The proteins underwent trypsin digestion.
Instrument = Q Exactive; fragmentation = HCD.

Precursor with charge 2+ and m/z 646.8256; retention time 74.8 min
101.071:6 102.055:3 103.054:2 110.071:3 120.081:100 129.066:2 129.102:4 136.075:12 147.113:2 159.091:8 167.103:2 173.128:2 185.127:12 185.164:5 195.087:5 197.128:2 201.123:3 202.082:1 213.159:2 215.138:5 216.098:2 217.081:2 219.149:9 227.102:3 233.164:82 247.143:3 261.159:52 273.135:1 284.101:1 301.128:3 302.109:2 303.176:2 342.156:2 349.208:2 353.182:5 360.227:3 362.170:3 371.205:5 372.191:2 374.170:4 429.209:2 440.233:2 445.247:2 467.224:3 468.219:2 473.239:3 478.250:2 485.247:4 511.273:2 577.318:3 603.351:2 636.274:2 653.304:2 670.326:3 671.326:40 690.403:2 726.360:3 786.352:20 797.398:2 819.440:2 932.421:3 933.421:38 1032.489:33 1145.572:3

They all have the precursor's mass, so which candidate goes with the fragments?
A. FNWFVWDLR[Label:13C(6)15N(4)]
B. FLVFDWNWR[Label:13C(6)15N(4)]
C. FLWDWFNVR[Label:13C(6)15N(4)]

B

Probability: 99%
Annotated peaks: 185.127: y1+, 371.205: y2+, 485.247: y3+, 671.326: y4+, 786.352: y5+, 933.421: y6+, 1032.489: y7+, 1145.572: y8+, 261.159: b2+, 360.227: b3+, 468.219: y3-NH3+, 233.164: a2+, 185.164: int(LV-CO), 213.159: int(LV), 219.149: int(VF-CO), 247.143: int(VF), 273.135: int(WN-CO), 301.128: int(WN), 362.170: int(VFD), 120.081: imm(F), 159.091: imm(W)